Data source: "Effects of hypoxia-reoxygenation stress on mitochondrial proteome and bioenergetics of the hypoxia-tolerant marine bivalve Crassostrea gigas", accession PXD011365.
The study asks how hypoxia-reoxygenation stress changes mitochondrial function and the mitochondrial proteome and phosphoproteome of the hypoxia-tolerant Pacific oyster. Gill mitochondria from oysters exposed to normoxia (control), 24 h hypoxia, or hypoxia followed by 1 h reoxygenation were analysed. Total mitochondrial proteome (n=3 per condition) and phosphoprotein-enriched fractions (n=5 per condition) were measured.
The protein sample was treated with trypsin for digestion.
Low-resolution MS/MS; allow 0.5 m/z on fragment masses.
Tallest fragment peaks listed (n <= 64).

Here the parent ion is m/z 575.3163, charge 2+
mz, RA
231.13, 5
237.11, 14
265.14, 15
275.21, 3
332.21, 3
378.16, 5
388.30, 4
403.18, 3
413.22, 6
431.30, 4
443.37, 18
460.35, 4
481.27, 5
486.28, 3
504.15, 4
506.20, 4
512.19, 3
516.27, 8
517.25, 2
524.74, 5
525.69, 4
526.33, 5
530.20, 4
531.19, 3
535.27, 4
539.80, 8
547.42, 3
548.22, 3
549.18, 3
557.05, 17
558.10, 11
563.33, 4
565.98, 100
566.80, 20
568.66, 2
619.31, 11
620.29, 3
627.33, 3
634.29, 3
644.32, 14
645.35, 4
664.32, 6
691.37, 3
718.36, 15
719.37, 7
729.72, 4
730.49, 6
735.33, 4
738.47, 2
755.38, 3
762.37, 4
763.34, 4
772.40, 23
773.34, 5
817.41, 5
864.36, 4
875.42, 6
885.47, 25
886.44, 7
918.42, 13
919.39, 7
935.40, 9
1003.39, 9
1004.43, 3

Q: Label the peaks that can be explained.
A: 275.21: y2 | 388.30: y3 | 516.27: y4 | 644.32: y5 | 772.40: y6 | 885.47: y7 | 443.37: y7++ | 265.14: b2 | 378.16: b3 | 506.20: b4 | 634.29: b5 | 762.37: b6 | 875.42: b7 | 1003.39: b8 | 627.33: y5-NH3 | 755.38: y6-NH3 | 237.11: a2 | 565.98: prec-H2O++ | 517.25: y4 isotope | 645.35: y5 isotope | 773.34: y6 isotope | 886.44: y7 isotope | 1004.43: b8 isotope

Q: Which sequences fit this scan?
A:
- TYIQQQLQK, probability 0.99

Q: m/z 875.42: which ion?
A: The annotation at m/z 875.42 is b7, which stands for the first 7 residues (TYIQQQL), charge 1+.

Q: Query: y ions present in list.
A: y2, y3, y4, y5, y6 and y7.

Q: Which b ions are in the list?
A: b2, b3, b4, b5, b6, b7 and b8.

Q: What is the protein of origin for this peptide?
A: ER membrane protein complex subunit 1 (CGI_10002987, K1RUM2), residues 468 to 476 (other genes whose proteins hold it: 4).